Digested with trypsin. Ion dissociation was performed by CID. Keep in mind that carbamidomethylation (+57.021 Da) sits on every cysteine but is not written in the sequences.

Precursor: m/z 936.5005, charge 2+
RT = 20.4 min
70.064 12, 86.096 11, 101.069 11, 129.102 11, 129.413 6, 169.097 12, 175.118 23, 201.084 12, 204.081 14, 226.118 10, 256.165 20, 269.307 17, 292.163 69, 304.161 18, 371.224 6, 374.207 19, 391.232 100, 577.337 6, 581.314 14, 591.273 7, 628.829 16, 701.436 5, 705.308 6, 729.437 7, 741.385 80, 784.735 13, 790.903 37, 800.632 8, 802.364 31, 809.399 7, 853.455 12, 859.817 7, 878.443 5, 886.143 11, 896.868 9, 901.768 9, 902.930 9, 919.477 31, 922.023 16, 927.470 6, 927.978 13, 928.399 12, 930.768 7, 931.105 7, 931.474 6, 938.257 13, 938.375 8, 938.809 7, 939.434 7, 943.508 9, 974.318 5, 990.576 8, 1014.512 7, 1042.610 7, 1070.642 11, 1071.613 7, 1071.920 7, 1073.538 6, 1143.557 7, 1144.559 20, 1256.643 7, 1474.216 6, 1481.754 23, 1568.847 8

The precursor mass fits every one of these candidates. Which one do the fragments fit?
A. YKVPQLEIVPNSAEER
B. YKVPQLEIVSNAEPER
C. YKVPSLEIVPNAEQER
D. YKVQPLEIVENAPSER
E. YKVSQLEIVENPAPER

A; YKVPQLEIVPNSAEER. The b and y ions that match come to 17 for A, 15 for B, 8 for C, 15 for D and 8 for E.

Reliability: near certain
Explained peaks: 70.064 = imm P, 86.096 = imm L/I, 101.069 = imm Q, 175.118 = y(1), 201.084 = AE internal, 226.118 = PQ internal, 292.163 = b(2), 304.161 = y(2), 374.207 = b(3)-NH3, 391.232 = b(3), 591.273 = y(5), 628.829 = y(11)^2, 701.436 = a(6), 705.308 = y(6), 729.437 = b(6), 741.385 = y(13)^2, 790.903 = y(14)^2, 802.364 = y(7), 927.978 = p-NH3^2, 1014.512 = y(9), 1070.642 = b(9), 1143.557 = y(10), 1256.643 = y(11), 1481.754 = y(13), 1568.847 = b(14)